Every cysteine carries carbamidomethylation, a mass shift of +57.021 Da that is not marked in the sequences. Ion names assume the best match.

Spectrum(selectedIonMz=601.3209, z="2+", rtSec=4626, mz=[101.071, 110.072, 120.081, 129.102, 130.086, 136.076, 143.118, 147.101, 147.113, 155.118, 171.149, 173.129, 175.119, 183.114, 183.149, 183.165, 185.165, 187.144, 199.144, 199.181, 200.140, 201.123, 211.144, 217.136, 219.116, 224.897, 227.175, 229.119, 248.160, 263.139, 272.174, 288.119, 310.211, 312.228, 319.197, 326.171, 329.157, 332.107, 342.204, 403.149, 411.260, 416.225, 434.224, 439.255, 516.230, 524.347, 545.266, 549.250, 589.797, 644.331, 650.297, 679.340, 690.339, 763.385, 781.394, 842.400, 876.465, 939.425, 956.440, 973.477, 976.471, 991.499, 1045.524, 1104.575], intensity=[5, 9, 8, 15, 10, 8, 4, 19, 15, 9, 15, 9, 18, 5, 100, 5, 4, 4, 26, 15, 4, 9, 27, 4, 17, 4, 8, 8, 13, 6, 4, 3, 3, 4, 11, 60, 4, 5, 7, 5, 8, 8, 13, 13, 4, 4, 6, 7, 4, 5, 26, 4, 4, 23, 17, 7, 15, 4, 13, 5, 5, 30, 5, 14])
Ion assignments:
y1-H2O	129.102
y1-NH3	130.086
y1	147.113
a2	183.149
internal-LL-CO	199.181
internal-LD-CO	201.123
b2	211.144
internal-LL	227.175
internal-LD	229.119
y2	248.160
internal-DAT	288.119
y3	319.197
b3	326.171
internal-TDD	332.107
internal-LDL	342.204
internal-TDDA	403.149
a4	411.260
y4	434.224
b4	439.255
y5	549.250
y6	650.297
y7	763.385
y8	876.465
y9-H2O	973.477
y9	991.499
y10	1104.575
Rank 1: PLDLLTDDATK [0.99]
Elemental formula: C52H88N12O20
Share of listed intensity explained: 62%
Cleavages seen: 10 of 10
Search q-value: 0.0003
Measured neutral mass: 1200.627 Da
Residues whose order the peaks leave open: none

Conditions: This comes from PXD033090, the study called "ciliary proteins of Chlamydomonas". Taxonomy: Chlamydomonas reinhardtii. The study asks how different transition zone proteins control the protein composition of cilia in Chlamydomonas reinhardtii. Cilia were isolated from wild type and three transition zone mutants (tctn1, cep290, nphp4) and profiled by label-free proteomics. The sample: strain: 21gr (CC-1690, mt+); genotype: wild type; material: cilia. Protein cleavage by trypsin. Precursors were fragmented using HCD; instrument: Q Exactive HF.